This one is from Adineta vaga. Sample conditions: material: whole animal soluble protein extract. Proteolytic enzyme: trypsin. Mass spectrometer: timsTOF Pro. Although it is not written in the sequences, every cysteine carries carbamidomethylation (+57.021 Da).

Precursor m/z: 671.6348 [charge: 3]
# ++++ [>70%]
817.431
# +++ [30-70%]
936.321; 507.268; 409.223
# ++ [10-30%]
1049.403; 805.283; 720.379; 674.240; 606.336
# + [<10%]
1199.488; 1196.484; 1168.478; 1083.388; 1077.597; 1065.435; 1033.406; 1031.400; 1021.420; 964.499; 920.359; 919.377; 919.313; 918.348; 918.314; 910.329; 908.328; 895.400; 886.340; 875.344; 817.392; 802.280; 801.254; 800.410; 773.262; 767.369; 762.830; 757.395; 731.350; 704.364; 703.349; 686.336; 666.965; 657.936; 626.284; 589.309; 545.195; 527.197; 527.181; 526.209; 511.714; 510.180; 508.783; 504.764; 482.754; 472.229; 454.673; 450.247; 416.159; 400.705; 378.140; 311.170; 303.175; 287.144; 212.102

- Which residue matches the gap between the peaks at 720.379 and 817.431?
  Observed difference: 97.052. Matching residue: proline (P). Residue mass: 97.053.

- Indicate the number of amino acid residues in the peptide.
  Length: 16 residues.

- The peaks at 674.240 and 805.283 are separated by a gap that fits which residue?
  The spacing of 131.043 matches methionine (M), whose residue mass is 131.040.

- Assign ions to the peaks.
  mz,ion
303.175,y2+ +QR
450.247,y3+ +F
507.268,y4+ +G
606.336,y5+ +V
720.379,y6+ +N
817.431,y7+ +P
409.223,y7++
964.499,y8+ +F
482.754,y8++
1077.597,y9+ +L
416.159,b3+ +YDH
545.195,b4+ +E
674.240,b5+ +E
805.283,b6+ +M
936.321,b7+ +M
1049.403,b8+ +L
1196.484,b9+ +F
589.309,y5-NH3+
703.349,y6-NH3+
800.410,y7-NH3+
400.705,y7-NH3++
527.181,b4-H2O+
918.314,b7-H2O+
1031.400,b8-H2O+
908.328,a7+
1168.478,a9+
212.102,internal PN
311.170,internal PNV

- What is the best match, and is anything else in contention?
  1. YDHEEMMLFPNVGFQR (confidence 99%)